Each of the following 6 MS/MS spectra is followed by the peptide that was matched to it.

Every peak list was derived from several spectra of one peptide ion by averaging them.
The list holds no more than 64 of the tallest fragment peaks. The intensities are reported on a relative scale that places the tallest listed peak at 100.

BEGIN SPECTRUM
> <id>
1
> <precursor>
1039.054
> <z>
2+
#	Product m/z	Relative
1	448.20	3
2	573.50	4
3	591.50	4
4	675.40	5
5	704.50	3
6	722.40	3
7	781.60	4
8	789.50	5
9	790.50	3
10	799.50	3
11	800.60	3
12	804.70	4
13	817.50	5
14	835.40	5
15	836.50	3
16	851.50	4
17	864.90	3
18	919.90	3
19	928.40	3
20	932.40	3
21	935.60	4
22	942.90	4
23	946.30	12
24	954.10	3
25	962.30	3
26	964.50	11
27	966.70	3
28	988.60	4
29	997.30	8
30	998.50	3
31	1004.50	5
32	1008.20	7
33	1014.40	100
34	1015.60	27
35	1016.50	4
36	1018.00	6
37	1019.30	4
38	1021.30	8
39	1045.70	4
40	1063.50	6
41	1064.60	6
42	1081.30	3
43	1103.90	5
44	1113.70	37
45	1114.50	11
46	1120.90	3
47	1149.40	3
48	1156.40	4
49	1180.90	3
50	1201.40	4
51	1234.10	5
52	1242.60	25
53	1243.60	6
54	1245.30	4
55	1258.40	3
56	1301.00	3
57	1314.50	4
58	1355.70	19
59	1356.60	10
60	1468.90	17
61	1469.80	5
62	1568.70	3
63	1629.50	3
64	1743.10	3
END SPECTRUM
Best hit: YTSGTVLLEVPLENIIC(cam)R
Reliability: very high
Not ruled out: none
Matched peaks:
mz,ion
448.20,y3
675.40,y5
722.40,b7
817.50,b8-H2O
835.40,b8
836.50,b8 isotope
964.50,b9
1014.40,y8
1015.60,y8 isotope
1063.50,b10
1113.70,y9
1114.50,y9 isotope
1242.60,y10
1243.60,y10 isotope
1355.70,y11
1356.60,y11 isotope
1468.90,y12
1469.80,y12 isotope

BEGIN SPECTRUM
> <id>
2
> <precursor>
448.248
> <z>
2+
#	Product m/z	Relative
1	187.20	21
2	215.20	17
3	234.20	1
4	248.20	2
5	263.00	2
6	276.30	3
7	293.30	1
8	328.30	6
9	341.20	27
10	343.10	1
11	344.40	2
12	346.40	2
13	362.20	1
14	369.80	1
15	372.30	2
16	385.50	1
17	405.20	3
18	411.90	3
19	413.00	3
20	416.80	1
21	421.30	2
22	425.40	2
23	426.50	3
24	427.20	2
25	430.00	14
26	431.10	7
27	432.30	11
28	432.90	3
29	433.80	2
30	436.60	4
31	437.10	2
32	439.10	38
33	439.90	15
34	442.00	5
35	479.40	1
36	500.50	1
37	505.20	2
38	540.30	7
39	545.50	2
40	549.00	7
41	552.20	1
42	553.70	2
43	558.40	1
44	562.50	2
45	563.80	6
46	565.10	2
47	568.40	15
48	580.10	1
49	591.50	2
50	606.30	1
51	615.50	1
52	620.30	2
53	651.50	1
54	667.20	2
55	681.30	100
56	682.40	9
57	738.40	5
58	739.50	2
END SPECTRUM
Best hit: TILYETR
Reliability: high
Not ruled out: none
Matched peaks:
mz,ion
187.20,a2
215.20,b2
276.30,y2
328.30,b3
341.20,y5 2+
405.20,y3
439.10,parent-H2O 2+
568.40,y4
681.30,y5
682.40,y5 isotope

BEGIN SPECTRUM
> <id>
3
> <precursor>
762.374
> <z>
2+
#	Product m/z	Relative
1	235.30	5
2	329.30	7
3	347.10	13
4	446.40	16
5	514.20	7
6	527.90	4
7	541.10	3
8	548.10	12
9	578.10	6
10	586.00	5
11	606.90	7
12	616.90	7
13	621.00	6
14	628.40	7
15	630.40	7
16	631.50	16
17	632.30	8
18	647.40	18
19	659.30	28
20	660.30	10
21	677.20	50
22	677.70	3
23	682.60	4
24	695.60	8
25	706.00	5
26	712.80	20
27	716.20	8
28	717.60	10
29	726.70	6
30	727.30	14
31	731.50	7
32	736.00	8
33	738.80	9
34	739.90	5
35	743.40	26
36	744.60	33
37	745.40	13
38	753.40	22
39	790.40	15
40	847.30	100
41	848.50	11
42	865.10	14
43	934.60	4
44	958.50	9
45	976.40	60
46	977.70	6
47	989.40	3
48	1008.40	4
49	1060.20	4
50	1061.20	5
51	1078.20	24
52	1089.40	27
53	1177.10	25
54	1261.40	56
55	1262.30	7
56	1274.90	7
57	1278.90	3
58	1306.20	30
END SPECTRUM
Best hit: VYGDLEGMNVVEAK
Reliability: very high
Not ruled out: none
Matched peaks:
mz,ion
347.10,y3
446.40,y4
548.10,b5
631.50,y12 2+
659.30,y6
660.30,y6 isotope
677.20,b6
712.80,y13 2+
716.20,b7-H2O
753.40,parent-H2O 2+
790.40,y7
847.30,y8
865.10,b8
976.40,y9
1060.20,b10-H2O
1061.20,b10-NH3
1078.20,b10
1089.40,y10
1261.40,y12
1262.30,y12 isotope

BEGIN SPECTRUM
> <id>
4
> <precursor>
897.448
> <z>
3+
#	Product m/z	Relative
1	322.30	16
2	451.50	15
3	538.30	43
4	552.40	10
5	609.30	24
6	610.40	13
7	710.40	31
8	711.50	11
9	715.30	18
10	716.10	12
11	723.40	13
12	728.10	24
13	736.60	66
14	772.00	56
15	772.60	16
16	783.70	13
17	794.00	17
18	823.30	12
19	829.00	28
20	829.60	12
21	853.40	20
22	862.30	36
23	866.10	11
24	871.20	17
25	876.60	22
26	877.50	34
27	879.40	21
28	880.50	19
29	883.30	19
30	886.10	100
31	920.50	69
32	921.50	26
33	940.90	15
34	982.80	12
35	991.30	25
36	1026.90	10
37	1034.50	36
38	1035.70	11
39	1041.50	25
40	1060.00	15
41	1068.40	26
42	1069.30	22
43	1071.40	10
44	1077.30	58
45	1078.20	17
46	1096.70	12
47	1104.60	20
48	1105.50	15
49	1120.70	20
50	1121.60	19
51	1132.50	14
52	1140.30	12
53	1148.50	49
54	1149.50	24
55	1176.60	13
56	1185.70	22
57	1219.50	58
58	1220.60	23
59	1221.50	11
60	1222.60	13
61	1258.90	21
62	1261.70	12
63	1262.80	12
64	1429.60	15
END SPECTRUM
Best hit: VFDNEKEELDPLLNNPLTASEFR
Reliability: very high
Not ruled out: none
Matched peaks:
mz,ion
322.30,y2
538.30,y4
609.30,y5
710.40,y6
711.50,y6 isotope
715.30,b12 2+ or b6-H2O
736.60,y13 2+
772.00,b13 2+
794.00,y14 2+
823.30,y7
829.00,b14 2+
862.30,b7
886.10,b15 2+
920.50,y8
921.50,y8 isotope
991.30,b17 2+ or b8
1034.50,y9
1035.70,y9 isotope
1041.50,b18 2+
1077.30,b19 2+
1104.60,b9
1105.50,b9 isotope
1120.70,b20 2+
1148.50,y10
1149.50,y10 isotope
1219.50,b10
1220.60,b10 isotope
1222.60,y21 2+
1258.90,b22 2+
1261.70,y11
1429.60,b12

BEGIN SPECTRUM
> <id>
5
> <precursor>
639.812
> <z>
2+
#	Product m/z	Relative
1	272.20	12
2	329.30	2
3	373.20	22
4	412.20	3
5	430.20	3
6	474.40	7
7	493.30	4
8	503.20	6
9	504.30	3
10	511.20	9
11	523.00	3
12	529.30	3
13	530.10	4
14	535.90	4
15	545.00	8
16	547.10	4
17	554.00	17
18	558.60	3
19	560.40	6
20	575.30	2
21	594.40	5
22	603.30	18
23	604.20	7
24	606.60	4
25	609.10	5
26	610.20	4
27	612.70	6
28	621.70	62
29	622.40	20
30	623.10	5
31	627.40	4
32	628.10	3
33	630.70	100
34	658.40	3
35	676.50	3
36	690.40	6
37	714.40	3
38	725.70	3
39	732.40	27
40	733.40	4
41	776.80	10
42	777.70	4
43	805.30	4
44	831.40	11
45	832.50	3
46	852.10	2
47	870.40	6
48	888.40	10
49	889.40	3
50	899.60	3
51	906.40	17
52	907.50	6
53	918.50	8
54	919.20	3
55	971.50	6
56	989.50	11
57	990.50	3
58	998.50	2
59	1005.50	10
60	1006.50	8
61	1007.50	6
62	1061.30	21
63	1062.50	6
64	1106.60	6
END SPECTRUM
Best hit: TATSSVEETTPR
Reliability: very high
Not ruled out: none
Matched peaks:
mz,ion
272.20,y2
373.20,y3
430.20,b5-H2O
474.40,y4
529.30,b6-H2O
554.00,y10 2+
603.30,y5
604.20,y5 isotope
630.70,parent-H2O 2+
658.40,b7-H2O
714.40,y6-H2O
732.40,y6
733.40,y6 isotope
805.30,b8
831.40,y7
832.50,y7 isotope
888.40,b9-H2O
889.40,b9-H2O isotope
906.40,b9
907.50,b9 isotope
918.50,y8
989.50,b10-H2O
990.50,b10-H2O isotope
1005.50,y9
1006.50,y9 isotope
1007.50,b10
1106.60,y10

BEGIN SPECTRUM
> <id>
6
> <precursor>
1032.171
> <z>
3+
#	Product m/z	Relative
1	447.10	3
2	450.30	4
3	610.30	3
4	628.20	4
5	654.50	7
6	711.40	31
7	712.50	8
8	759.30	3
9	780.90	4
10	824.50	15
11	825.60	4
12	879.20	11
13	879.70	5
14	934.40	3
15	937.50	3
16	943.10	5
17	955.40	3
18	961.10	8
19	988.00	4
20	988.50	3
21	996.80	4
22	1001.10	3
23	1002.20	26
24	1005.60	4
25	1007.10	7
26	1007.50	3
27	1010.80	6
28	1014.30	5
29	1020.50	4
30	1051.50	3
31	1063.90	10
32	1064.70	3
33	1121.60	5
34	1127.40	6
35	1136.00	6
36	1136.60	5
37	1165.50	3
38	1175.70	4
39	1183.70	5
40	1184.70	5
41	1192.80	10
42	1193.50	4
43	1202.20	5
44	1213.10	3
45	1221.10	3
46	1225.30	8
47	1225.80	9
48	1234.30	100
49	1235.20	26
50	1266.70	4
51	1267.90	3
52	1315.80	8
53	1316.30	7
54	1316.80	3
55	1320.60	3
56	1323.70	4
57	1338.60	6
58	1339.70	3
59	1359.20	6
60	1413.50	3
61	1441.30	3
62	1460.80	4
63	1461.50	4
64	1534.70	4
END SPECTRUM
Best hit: VDYSYPEDLKQPVFM(ox)TNNLIGGFFQR
Reliability: very high
Not ruled out: none
Matched peaks:
mz,ion
450.30,y3
610.30,b5-H2O
628.20,b5
654.50,y5
711.40,y6
712.50,y6 isotope
780.90,y13 2+
824.50,y7
825.60,y7 isotope
879.20,y15 2+
937.50,y8
943.10,y16 2+
1007.10,y17 2+
1051.50,y9
1063.90,y18 2+
1192.80,b20 2+
1221.10,b21 2+
1225.30,y21-H2O 2+
1234.30,y21 2+
1266.70,y11
1315.80,y22 2+
1338.60,b11
1339.70,b11 isotope
1359.20,y23 2+
1460.80,b25 2+
1534.70,b13

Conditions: Derived from Schizosaccharomyces pombe. Acquired with CID fragmentation. Fragment m/z values are accurate only to about 0.5.